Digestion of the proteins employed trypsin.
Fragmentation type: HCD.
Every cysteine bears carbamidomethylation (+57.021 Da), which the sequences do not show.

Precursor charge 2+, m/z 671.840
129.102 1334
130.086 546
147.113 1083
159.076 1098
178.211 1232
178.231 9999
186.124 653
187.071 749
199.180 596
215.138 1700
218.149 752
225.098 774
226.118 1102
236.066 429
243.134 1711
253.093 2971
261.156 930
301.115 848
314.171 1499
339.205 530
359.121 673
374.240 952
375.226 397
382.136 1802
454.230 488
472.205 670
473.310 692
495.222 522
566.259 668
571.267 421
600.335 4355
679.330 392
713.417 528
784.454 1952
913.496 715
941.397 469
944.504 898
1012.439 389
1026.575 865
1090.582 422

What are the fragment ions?
y(1)-H2O = 129.102; y(1)-NH3 = 130.086; y(1) = 147.113; y(2) = 218.149; a(2) = 225.098; b(2) = 253.093; internal ELA = 314.171; b(3) = 382.136; b(4) = 495.222; b(5) = 566.259; y(6)-CH4SO = 600.335; y(7)-CH4SO = 713.417; y(8)-CH4SO = 784.454; b(8) = 941.397; y(9)-NH3 = 944.504; b(9) = 1012.439; y(10)-CH4SO = 1026.575; y(10) = 1090.582

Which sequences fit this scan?
DHELALM(+15.99)DAIAK [99%]

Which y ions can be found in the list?
y1, y2 and y10.

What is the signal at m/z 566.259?
The peak at m/z 566.259 comes from b(5), that is, the first 5 residues (DHELA), charge 1+.